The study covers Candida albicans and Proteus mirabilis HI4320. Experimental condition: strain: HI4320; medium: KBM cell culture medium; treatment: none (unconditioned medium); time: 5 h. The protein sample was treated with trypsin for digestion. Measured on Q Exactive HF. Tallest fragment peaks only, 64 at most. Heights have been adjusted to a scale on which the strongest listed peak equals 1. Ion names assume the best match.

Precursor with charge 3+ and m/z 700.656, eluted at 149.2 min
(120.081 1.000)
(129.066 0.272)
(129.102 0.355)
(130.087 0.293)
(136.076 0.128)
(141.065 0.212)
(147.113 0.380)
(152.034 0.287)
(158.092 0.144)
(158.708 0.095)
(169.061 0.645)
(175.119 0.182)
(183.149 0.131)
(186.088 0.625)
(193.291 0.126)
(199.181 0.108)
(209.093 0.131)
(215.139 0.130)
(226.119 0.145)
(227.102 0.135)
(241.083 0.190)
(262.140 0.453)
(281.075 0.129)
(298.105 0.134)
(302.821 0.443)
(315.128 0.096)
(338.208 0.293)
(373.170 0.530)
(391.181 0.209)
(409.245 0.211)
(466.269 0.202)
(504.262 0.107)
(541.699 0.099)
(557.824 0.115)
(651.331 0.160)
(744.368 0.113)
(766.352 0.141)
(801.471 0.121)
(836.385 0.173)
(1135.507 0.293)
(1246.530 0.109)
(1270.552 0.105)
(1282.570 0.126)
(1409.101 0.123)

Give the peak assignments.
{"120.081": "imm F", "169.061": "b2-NH3", "186.088": "b2", "373.170": "y3-H2O", "262.140": "y2", "147.113": "y1", "129.102": "y1-H2O", "130.087": "y1-NH3", "391.181": "y3", "836.385": "y13-NH3 2+", "651.331": "y5", "158.092": "a2", "766.352": "y6", "227.102": "internal-EP", "298.105": "b3-NH3", "209.093": "internal-EP-H2O", "744.368": "internal-PLDRFD", "504.262": "y4", "315.128": "b3"}

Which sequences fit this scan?
GQEPLDRFDFEDFIEDK, probability 99%

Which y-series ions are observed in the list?
y1, y2, y3, y4, y5 and y6.